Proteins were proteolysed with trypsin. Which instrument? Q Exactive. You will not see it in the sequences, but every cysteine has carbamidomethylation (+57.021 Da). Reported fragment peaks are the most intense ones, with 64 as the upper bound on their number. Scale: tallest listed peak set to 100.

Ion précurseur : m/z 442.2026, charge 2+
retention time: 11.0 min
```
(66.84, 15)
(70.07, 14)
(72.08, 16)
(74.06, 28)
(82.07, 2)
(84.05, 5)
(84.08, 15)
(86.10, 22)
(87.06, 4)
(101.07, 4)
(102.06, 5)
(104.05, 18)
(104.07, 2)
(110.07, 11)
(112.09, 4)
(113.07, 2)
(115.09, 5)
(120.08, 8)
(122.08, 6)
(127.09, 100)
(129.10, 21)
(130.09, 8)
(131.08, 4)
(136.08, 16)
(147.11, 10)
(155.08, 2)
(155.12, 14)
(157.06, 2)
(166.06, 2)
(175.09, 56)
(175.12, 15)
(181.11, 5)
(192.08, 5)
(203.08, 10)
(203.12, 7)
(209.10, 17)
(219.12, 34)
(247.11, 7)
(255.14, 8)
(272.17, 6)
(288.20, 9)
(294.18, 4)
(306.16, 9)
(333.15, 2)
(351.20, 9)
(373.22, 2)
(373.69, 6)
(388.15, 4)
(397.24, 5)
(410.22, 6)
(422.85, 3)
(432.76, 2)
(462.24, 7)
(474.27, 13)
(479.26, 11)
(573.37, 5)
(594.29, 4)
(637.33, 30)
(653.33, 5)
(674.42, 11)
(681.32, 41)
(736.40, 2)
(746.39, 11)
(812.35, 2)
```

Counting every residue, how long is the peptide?
Residues: 8.

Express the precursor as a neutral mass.
The calculation (m/z − 1.00728) × 2 returns 882.391 Da.

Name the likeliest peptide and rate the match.
AMSDQGFK - 0.99

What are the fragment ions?
147.11 y1; 294.18 y2; 351.20 y3; 479.26 y4; 594.29 y5; 681.32 y6; 812.35 y7; 203.08 b2; 129.10 y1-H2O; 130.09 y1-NH3; 462.24 y4-NH3; 175.09 a2; 333.15 int(QGF); 388.15 int(SDQG); 84.05 imm Q-NH3; 84.08 imm K-NH3; 101.07 imm Q; 104.05 imm M; 120.08 imm F
Probably co-isolated: M[Oxidation]VYTTPR (2+), giving 175.12 y1; 247.11 b2; 272.17 y2; 373.22 y3; 474.27 y4; 637.33 y5; 736.40 y6